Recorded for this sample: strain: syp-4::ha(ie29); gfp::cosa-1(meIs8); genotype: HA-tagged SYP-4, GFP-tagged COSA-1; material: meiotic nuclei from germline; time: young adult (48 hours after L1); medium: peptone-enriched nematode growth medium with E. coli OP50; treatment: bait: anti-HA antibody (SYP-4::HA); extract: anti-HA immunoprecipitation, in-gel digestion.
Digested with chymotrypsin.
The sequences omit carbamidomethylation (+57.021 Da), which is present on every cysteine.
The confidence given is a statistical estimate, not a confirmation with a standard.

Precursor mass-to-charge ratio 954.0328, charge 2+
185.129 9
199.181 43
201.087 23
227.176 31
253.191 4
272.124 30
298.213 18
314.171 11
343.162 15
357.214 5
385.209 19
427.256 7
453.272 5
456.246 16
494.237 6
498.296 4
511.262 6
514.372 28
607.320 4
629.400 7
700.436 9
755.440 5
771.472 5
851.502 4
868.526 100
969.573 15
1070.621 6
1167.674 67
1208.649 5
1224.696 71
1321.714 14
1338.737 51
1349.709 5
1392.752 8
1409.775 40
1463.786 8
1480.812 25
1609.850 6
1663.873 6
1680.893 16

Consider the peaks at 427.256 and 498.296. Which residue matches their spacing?
gap=71.040; residue=alanine (A); residue mass=71.037

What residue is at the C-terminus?
Leucine or isoleucine (L/I)

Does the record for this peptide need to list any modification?
None.

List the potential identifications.
IIAEAANGPTTPAADRILL - 0.99

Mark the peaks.
ion	m/z
internal-IA	185.129
a2	199.181
internal-AE	201.087
b2	227.176
internal-AEA	272.124
b3	298.213
internal-IAE	314.171
internal-AEAA	343.162
internal-IAEA	385.209
b4	427.256
b5	498.296
internal-PAADR	511.262
y4	514.372
y5	629.400
y6	700.436
y7	771.472
y8-NH3	851.502
y8	868.526
y9	969.573
y10	1070.621
y11	1167.674
y12	1224.696
y13-NH3	1321.714
y13	1338.737
y14-NH3	1392.752
y14	1409.775
y15-NH3	1463.786
y15	1480.812
y16	1609.850
y17-NH3	1663.873
y17	1680.893

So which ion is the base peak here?
For m/z 868.526, the assignment is y8: the last 8 residues (PAADRILL), charge 1+.

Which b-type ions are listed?
b2, b3, b4 and b5.

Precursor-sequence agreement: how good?
From the calculated m/z, 954.0335, an error of -0.7 ppm follows.

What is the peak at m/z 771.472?
The ion at m/z 771.472 is y7, corresponding to the last 7 residues (AADRILL), charge 1+.